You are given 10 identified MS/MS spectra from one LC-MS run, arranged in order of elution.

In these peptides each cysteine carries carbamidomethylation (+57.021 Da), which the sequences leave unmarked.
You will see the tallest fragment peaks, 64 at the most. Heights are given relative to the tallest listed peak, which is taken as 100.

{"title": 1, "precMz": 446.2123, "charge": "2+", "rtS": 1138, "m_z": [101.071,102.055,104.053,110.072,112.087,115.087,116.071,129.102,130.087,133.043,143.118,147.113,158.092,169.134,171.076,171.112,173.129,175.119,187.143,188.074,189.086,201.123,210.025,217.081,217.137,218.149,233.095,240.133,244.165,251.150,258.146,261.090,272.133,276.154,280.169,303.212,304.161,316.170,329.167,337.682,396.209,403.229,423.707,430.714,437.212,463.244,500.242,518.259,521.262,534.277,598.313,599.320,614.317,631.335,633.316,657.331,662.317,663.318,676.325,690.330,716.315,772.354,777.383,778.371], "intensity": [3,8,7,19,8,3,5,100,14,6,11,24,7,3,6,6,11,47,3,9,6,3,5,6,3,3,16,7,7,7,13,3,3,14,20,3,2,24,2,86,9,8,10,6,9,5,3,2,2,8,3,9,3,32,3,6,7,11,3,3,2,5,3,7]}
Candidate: MEPACKR - highly likely, 95%
Modified residues: only the fixed ones; From protein: Folate receptor beta (FOLR2, P14207)
Peak labels: imm(E) = 102.055, imm(M) = 104.053, imm(R-NH3) = 112.087, imm(C(cam)) = 133.043, y(1)-NH3 = 158.092, y(1) = 175.119, a(2) = 233.095, b(2) = 261.090, y(2) = 303.212, y(5) 2+ = 316.170, prec-H2O 2+ = 437.212, y(3) = 463.244, y(4) = 534.277, y(5) = 631.335

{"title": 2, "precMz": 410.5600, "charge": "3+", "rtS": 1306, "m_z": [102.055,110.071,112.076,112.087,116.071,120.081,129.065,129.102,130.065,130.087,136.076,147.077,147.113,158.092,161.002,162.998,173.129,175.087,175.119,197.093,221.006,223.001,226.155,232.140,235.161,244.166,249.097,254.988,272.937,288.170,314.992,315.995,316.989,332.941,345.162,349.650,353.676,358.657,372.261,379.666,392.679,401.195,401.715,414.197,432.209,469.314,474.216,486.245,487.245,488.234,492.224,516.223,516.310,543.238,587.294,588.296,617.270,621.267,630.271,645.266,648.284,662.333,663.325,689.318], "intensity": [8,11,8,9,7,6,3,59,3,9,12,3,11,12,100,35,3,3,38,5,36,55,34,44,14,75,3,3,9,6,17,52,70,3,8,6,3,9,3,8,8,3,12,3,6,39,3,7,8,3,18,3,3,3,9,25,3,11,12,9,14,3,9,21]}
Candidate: SSKEESLPKPK - highly likely, 90%
Modified residues: none; From protein: MICOS complex subunit MIC27 (APOOL, Q6UXV4)
Peak labels: imm(E) = 102.055, y(1)-H2O = 129.102, y(1)-NH3 = 130.087, a(2) = 147.077, y(1) = 147.113, y(2)-H2O = 226.155, y(4) 2+ = 235.161, y(2) = 244.166, y(3) = 372.261, b(4)-H2O = 414.197, b(4) = 432.209, y(4) = 469.314, b(5)-H2O = 543.238, b(6)-H2O = 630.271, b(6) = 648.284

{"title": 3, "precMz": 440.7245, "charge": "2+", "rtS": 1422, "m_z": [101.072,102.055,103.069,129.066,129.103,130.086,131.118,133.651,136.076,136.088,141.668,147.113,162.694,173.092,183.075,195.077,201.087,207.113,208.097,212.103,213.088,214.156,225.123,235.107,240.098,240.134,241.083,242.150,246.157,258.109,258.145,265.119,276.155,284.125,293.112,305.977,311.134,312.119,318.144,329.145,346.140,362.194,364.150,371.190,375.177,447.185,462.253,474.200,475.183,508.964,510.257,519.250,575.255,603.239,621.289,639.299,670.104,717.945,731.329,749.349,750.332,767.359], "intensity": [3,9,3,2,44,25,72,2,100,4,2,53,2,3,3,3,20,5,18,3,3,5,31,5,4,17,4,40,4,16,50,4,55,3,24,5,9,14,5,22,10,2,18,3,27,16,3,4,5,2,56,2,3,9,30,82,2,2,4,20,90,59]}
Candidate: IQEAYEK - almost certain, 99%
Modified residues: none; From protein: Guanidino acid hydrolase, mitochondrial (AGMAT, Q9BSE5)
Peak labels: imm(Q) = 101.072, imm(E) = 102.055, y(1)-H2O = 129.103, y(1)-NH3 = 130.086, imm(Y) = 136.076, y(1) = 147.113, int(EA-CO) = 173.092, int(EA-H2O) = 183.075, int(EA) = 201.087, int(AY-CO) = 207.113, a(2) = 214.156, b(2)-NH3 = 225.123, int(AY) = 235.107, int(QE-H2O) = 240.098, b(2) = 242.150, int(QE) = 258.109, y(2)-H2O = 258.145, int(YE-CO) = 265.119, y(2) = 276.155, int(YE) = 293.112, int(QEA-H2O) = 311.134, int(QEA) = 329.145, int(EAY-H2O) = 346.140, int(EAY) = 364.150, b(3) = 371.190, y(6)-H2O 2+ = 375.177, y(4) = 510.257, y(5)-H2O = 621.289, y(5) = 639.299, y(6)-H2O = 749.349, y(6)-NH3 = 750.332, y(6) = 767.359

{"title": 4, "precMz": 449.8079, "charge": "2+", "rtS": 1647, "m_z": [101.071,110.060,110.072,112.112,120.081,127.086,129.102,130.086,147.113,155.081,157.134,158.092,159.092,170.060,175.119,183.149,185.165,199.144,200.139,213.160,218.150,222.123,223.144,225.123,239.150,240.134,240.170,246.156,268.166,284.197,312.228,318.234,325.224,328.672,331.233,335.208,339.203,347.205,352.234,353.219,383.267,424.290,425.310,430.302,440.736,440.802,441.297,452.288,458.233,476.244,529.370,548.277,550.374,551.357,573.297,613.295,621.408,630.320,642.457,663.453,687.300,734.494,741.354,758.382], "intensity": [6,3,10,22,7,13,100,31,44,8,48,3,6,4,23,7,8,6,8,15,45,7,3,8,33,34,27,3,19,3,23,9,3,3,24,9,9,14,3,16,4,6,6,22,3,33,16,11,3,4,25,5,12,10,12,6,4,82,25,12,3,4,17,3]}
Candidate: QKIVVIAK - almost certain, 99%
Modified residues: none; From protein: Citramalyl-CoA lyase, mitochondrial (CLYBL, Q8N0X4)
Peak labels: a(1) = 101.071, y(1)-H2O = 129.102, y(1)-NH3 = 130.086, y(1) = 147.113, int(IV-CO) = 185.165, int(VV) = 199.144, y(2)-H2O = 200.139, int(IV) = 213.160, y(2) = 218.150, b(2)-H2O = 239.150, b(2)-NH3 = 240.134, int(VIA) = 284.197, int(IVV) = 312.228, y(3) = 331.233, b(3)-H2O = 352.234, b(3)-NH3 = 353.219, int(VVIA) = 383.267, int(IVVI) = 425.310, y(4) = 430.302, prec-H2O 2+ = 440.802, prec-NH3 2+ = 441.297, b(4)-NH3 = 452.288, y(5) = 529.370, b(5)-H2O = 550.374, b(5)-NH3 = 551.357, y(6) = 642.457, b(6)-H2O = 663.453, b(7)-H2O = 734.494

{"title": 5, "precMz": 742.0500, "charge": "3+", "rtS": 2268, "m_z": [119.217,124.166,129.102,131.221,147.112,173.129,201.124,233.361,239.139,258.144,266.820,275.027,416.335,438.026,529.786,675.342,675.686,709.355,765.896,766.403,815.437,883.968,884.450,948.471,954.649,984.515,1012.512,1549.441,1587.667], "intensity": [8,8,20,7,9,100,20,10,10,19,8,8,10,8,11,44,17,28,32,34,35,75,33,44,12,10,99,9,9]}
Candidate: SLGAEHVITEEELRRPEMK - almost certain, 99%
Modified residues: none; From protein: Enoyl-[acyl-carrier-protein] reductase, mitochondrial (MECR, Q9BV79)
Peak labels: y(1)-H2O = 129.102, y(1) = 147.112, a(2) = 173.129, b(2) = 201.124, b(3) = 258.144, y(8) 2+ = 529.786, y(17) 3+ = 675.342, y(11) 2+ = 709.355, y(12) 2+ = 765.896, y(12) 2+ 13C = 766.403, y(13) 2+ = 815.437, y(14) 2+ = 883.968, y(15) 2+ = 948.471, y(17) 2+ = 1012.512

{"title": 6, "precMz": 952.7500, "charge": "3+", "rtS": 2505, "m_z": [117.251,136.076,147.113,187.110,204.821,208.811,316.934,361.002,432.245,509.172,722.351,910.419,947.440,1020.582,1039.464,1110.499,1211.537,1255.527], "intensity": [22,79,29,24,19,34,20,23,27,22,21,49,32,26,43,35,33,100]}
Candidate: SVTREDTGTYTCMVSEEGGNSYGEVK - highly likely, 90%
Modified residues: only the fixed ones; From protein: Junctional adhesion molecule A (F11R, Q9Y624)
Peak labels: imm(Y) = 136.076, y(1) = 147.113, b(2) = 187.110, y(4) = 432.245, y(9) = 910.419, b(9) = 947.440, y(10) = 1039.464, b(10) = 1110.499, b(11) = 1211.537, y(12) = 1255.527

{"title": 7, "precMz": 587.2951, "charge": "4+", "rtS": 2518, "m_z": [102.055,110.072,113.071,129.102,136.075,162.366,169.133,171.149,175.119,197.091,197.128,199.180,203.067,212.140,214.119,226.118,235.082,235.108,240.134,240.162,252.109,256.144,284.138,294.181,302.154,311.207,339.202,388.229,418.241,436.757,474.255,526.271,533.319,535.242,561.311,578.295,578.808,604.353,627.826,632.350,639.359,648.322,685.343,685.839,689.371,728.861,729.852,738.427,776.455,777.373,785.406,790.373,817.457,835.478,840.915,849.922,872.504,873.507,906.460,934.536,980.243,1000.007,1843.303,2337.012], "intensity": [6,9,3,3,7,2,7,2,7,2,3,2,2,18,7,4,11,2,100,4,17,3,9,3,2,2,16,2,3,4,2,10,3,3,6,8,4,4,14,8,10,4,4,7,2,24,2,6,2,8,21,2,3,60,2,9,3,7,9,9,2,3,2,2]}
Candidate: NHPWLELSDVHRETTENIR - almost certain, 99%
Modified residues: none; From protein: Polymerase delta-interacting protein 2 (POLDIP2, Q9Y2S7)
Peak labels: imm(E) = 102.055, imm(H) = 110.072, y(1) = 175.119, b(2)-NH3 = 235.082, b(2) = 252.109, b(4) = 535.242, y(9) 2+ = 578.295, y(10) 2+ = 627.826, b(5) = 648.322, y(11) 2+ = 685.343, y(12) 2+ = 728.861, b(6) = 777.373, y(13) 2+ = 785.406, y(14)-H2O 2+ = 840.915, y(14) 2+ = 849.922, y(15) 2+ = 906.460

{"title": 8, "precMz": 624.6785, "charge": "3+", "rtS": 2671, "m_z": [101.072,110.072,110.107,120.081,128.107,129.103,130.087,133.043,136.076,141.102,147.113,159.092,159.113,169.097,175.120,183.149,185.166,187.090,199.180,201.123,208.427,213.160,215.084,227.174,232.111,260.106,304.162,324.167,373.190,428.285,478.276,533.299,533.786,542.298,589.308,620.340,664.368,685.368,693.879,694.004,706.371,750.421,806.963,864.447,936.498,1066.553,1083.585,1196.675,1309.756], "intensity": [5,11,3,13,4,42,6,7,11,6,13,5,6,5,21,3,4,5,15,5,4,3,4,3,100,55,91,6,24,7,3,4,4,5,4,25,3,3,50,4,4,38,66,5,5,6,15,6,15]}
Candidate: CVLIFGVPSRVPKDER - highly likely, 90%
Modified residues: only the fixed ones; From protein: Delta-aminolevulinic acid dehydratase (ALAD, P13716)
Peak labels: imm(F) = 120.081, a(1) = 133.043, y(1) = 175.120, int(VL-CO) = 185.166, int(LI-CO) = 199.180, int(VL) = 213.160, int(LI) = 227.174, a(2) = 232.111, b(2) = 260.106, y(2) = 304.162, b(3) = 373.190, y(9)-H2O 2+ = 533.299, y(9)-NH3 2+ = 533.786, y(9) 2+ = 542.298, y(11) 2+ = 620.340, y(12)-NH3 2+ = 685.368, y(12) 2+ = 693.879, y(13) 2+ = 750.421, y(14) 2+ = 806.963, y(9) = 1083.585

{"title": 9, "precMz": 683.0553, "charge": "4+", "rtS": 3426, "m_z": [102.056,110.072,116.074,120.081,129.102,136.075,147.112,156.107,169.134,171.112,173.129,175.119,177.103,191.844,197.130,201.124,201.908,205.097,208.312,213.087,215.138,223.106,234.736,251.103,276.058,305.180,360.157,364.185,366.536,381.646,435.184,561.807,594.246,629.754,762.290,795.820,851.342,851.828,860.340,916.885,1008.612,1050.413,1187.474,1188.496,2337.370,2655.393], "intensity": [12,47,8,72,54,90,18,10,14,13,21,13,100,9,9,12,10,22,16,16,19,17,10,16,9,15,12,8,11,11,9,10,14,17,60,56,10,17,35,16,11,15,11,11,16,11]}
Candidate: GFETVSYLLEGGSMAHEDFCGHTGK - highly likely, 90%
Modified residues: only the fixed ones; From protein: Pirin (PIR, O00625)
Peak labels: imm(E) = 102.056, imm(H) = 110.072, imm(F) = 120.081, y(1)-H2O = 129.102, imm(Y) = 136.075, y(1) = 147.112, int(TV-CO) = 173.129, a(2) = 177.103, int(TV) = 201.124, b(2) = 205.097, int(SY-CO) = 223.106, int(SY) = 251.103, y(3) = 305.180, int(SYL) = 364.185, b(4) = 435.184, y(10) 2+ = 594.246, y(11) 2+ = 629.754, y(15) 2+ = 795.820, y(16)-H2O 2+ = 851.342, y(16)-NH3 2+ = 851.828, y(16) 2+ = 860.340, y(17) 2+ = 916.885, y(9) = 1050.413, y(10) = 1187.474

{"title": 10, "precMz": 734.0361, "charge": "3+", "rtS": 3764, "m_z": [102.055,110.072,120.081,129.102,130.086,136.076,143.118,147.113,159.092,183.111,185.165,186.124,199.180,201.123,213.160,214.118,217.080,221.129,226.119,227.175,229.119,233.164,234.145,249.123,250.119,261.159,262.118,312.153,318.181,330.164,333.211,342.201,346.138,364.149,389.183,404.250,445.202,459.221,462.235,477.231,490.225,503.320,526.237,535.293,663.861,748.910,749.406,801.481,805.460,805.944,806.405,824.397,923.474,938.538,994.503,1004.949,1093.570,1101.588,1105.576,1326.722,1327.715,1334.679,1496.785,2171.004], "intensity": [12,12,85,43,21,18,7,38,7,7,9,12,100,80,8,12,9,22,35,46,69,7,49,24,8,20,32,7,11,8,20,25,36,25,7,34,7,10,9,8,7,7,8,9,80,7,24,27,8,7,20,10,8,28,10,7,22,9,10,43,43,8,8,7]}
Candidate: VEFNVNYTQDLDKVMSAVK - highly likely, 90%
Modified residues: none; From protein: NIF3-like protein 1 (NIF3L1, Q9GZT8)
Peak labels: imm(E) = 102.055, imm(F) = 120.081, y(1)-H2O = 129.102, y(1)-NH3 = 130.086, imm(Y) = 136.076, y(1) = 147.113, a(2) = 201.123, b(2) = 229.119, int(VMSA) = 389.183, y(4) = 404.250, a(4) = 462.235, b(4) = 490.225, y(5) = 535.293, y(14) 2+ = 806.405, b(14)-H2O 2+ = 824.397, y(10) = 1105.576, y(12) = 1334.679
Probable co-eluting peptide: ILDTFLGLPQYHGLQVAVSK (3+, m/z 733.75): b(2) = 227.175, y(2) = 234.145, y(3) = 333.211, b(3) = 342.201, y(5) = 503.320, y(8) = 801.481, y(9) = 938.538, y(12) = 1326.722

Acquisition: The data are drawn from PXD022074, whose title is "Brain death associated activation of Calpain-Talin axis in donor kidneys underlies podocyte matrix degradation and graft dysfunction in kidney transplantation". The sample originates from Homo sapiens. Sample details: run type: fraction series; material: kidney cortex biopsy, pooled; fraction: gel slice 16. Enzyme used for proteolysis: trypsin. Instrument = Q Exactive HF.